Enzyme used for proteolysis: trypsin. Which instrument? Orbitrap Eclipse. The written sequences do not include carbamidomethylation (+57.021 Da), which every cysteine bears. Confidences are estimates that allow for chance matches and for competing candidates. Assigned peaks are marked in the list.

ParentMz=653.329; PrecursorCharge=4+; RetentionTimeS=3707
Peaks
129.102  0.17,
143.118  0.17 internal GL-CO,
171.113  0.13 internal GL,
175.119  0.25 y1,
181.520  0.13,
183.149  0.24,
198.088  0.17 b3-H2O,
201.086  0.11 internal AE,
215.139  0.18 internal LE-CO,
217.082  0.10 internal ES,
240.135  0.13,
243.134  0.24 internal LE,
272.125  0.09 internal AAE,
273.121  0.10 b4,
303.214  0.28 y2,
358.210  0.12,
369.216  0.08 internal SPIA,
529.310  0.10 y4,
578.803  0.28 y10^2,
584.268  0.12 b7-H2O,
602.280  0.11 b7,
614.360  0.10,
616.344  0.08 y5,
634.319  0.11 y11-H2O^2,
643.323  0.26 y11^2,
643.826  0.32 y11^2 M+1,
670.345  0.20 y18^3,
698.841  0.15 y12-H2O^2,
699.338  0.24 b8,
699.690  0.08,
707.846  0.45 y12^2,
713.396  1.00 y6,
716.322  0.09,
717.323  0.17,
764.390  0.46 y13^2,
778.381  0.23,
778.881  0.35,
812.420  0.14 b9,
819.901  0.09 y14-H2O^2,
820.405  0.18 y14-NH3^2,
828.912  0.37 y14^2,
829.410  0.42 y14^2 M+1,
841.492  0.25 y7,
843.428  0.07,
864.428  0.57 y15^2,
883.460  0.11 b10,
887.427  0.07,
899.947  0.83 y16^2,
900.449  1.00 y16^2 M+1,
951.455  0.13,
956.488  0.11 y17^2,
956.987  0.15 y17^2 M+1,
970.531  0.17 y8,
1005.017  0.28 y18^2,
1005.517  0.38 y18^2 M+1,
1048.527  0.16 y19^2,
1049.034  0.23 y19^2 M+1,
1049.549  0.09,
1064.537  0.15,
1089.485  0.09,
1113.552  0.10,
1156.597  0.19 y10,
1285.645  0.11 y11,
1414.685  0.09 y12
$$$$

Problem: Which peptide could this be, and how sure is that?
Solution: GSAGLESPIAAELEEGEEKPSPEKR [very high, 99%]